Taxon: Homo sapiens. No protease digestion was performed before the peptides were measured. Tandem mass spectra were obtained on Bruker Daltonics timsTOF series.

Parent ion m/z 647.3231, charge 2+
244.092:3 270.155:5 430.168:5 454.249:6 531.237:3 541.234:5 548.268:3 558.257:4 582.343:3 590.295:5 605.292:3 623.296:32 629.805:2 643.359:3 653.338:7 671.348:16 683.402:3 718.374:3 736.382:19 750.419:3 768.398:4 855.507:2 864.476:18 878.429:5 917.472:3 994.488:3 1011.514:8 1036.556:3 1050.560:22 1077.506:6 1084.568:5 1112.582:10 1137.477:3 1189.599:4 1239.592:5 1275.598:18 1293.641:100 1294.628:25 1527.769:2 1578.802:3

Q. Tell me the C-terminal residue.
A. Tyrosine, written Y.

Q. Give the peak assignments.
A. 623.296 -> y5 | 736.382 -> y6 | 864.476 -> y7 | 1050.560 -> y8 | 590.295 -> y9(2+) | 244.092 -> b2 | 430.168 -> b3 | 558.257 -> b4 | 671.348 -> b5 | 768.398 -> b6 | 1011.514 -> b8 | 1112.582 -> b9 | 605.292 -> y5-H2O | 718.374 -> y6-H2O | 541.234 -> b4-NH3 | 653.338 -> b5-H2O | 994.488 -> b8-NH3 | 548.268 -> b9-NH3(2+) | 643.359 -> a5 | 1084.568 -> a9 | 1293.641 -> parent | 1294.628 -> parent isotope

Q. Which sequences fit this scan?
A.
1. NEWKLPKDTY: very high, 99%

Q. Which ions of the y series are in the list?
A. y5, y6, y7, y8 and y9.

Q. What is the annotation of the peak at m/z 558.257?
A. m/z 558.257, ion b4, the first 4 residues (NEWK), charge 1+.

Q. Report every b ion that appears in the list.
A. b2, b3, b4, b5, b6, b8 and b9.